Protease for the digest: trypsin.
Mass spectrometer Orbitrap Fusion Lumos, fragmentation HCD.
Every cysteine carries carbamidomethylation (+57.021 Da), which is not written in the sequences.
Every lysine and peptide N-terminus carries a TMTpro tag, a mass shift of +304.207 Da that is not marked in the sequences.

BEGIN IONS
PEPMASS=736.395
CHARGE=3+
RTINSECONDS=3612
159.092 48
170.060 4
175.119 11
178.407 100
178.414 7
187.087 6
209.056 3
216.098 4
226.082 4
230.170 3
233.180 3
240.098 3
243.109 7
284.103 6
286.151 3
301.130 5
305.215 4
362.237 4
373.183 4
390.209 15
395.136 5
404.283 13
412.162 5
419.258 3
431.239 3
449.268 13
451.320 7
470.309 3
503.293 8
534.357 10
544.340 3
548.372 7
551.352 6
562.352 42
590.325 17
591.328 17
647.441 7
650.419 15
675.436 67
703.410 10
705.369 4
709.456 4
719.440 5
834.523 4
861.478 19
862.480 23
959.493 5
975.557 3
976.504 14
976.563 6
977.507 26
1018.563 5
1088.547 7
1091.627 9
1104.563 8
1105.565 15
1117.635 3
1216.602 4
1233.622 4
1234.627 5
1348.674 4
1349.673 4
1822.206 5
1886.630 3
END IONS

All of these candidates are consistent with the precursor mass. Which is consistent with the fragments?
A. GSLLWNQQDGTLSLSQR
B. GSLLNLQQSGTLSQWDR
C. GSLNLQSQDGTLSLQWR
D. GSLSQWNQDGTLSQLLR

Option A: GSLLWNQQDGTLSLSQR. Matched ions (b and y): 14 for A, 5 for B, 4 for C and 4 for D.

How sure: almost certain
Identified fragments: 159.092 -> Imm-W | 175.119 -> y1 | 216.098 -> SQ internal | 243.109 -> NQ internal | 286.151 -> y2-NH3 | 301.130 -> WN internal | 305.215 -> intact tag | 362.237 -> b1 | 373.183 -> y3-NH3 | 390.209 -> y3 | 431.239 -> y8²⁺ | 449.268 -> b2 | 503.293 -> y4 | 534.357 -> a3 | 544.340 -> b3-H2O | 562.352 -> b3 | 590.325 -> y5 | 647.441 -> a4 | 675.436 -> b4 | 703.410 -> y6 | 861.478 -> y8 | 975.557 -> b6 | 976.504 -> y9 | 1104.563 -> y10